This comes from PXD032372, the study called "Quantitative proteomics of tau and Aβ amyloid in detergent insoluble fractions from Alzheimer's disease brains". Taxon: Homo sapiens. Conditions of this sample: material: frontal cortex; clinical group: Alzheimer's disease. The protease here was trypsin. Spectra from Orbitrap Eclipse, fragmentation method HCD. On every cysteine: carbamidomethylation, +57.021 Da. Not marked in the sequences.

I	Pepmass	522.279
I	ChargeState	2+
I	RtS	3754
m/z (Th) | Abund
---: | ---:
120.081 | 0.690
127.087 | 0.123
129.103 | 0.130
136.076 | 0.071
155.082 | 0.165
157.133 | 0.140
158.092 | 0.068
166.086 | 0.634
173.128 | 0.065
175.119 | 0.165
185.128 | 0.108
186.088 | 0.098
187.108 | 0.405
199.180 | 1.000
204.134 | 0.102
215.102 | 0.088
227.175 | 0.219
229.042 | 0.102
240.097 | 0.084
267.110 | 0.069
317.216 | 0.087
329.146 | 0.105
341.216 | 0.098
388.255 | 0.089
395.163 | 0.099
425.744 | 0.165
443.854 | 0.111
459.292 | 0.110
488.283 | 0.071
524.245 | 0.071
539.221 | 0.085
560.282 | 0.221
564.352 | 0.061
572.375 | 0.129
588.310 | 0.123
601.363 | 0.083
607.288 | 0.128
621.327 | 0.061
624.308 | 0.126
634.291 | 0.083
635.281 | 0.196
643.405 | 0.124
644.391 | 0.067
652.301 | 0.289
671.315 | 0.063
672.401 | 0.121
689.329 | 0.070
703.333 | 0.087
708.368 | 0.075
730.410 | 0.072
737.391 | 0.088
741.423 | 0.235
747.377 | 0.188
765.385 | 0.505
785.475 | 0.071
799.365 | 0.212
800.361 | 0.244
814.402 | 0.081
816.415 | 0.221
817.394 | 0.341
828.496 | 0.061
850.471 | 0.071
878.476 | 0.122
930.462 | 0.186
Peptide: LLQEHSGIF
Conf.: confident, 99%
Runners-up: none close
Formula: C48H74N12O14 | From protein: Guanylate kinase (GUK1, Q16774) | Position in protein: 24-32 | Measured neutral mass: 1042.543 Da | Peptide ends: one end was not made by the enzyme | Residues whose order the peaks leave open: none
Ions assigned: 120.081 = F immonium, 166.086 = y1, 199.180 = a2, 227.175 = b2, 267.110 = internal EH, 560.282 = y5, 621.327 = b5, 671.315 = y6-H2O, 689.329 = y6, 708.368 = b6, 737.391 = a7, 747.377 = b7-H2O, 765.385 = b7, 799.365 = y7-H2O, 800.361 = y7-NH3, 817.394 = y7, 850.471 = a8, 878.476 = b8, 930.462 = y8